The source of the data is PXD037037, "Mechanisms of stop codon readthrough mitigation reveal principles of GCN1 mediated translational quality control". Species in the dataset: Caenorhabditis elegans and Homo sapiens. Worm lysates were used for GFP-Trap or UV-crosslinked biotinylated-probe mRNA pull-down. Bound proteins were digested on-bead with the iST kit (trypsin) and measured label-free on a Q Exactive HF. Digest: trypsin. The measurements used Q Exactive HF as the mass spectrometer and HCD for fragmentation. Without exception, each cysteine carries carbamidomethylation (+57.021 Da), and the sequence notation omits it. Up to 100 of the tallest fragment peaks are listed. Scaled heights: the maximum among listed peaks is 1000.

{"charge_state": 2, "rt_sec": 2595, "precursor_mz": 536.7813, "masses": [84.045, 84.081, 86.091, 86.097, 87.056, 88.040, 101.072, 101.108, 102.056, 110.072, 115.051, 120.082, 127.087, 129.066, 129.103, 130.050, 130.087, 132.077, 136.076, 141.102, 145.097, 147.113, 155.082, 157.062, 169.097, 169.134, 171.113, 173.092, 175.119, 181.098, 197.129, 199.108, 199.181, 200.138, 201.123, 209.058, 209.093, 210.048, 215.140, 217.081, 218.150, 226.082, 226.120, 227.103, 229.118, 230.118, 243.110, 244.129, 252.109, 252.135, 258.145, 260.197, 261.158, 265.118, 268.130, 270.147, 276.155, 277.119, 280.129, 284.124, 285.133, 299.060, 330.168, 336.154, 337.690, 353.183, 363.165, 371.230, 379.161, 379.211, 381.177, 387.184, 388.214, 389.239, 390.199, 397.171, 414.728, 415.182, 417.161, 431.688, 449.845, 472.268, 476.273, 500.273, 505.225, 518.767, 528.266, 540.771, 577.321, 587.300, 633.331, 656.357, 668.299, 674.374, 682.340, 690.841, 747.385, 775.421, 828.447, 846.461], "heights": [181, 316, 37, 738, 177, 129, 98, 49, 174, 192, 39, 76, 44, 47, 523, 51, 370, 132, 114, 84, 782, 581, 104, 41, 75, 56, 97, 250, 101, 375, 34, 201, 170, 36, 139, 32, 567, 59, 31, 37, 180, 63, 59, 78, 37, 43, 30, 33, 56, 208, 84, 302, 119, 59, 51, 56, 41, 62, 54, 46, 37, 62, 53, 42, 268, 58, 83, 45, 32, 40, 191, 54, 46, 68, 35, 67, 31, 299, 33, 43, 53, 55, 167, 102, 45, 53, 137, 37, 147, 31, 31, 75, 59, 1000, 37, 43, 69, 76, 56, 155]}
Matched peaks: 147.113 = y1 +K, 260.197 = y2 +L, 389.239 = y3 +E, 476.273 = y4 +S, 577.321 = y5 +T, 674.374 = y6 +P, 337.690 = y6^2, 775.421 = y7 +T, 388.214 = y7^2, 846.461 = y8 +A, 227.103 = b2 +EP, 129.103 = y1-H2O, 130.087 = y1-NH3, 371.230 = y3-H2O, 656.357 = y6-H2O, 379.211 = y7-H2O^2, 828.447 = y8-H2O, 414.728 = y8-H2O^2, 209.093 = b2-H2O, 280.129 = b3-H2O, 381.177 = b4-H2O, 102.056 = a1, 199.108 = a2, 270.147 = a3, 528.266 = precursor-NH3^2, 141.102 = int(PA-CO), 145.097 = int(AT-CO), 155.082 = int(AT-H2O), 169.097 = int(PA), 173.092 = int(AT), 217.081 = int(SE), 330.168 = int(SEL), 415.182 = int(PTSE), 84.045 = E-H2O immonium, 84.081 = K-NH3 immonium, 86.097 = L/I immonium, 101.108 = K immonium
Match: EPATPTSELK (confidence 99%)
Modified residues: none
Monoisotopic mass: 1071.5448 Da
Intensity explained: 64%
Bonds covered: 8 of 9
Order not shown by the fragments: E1-P2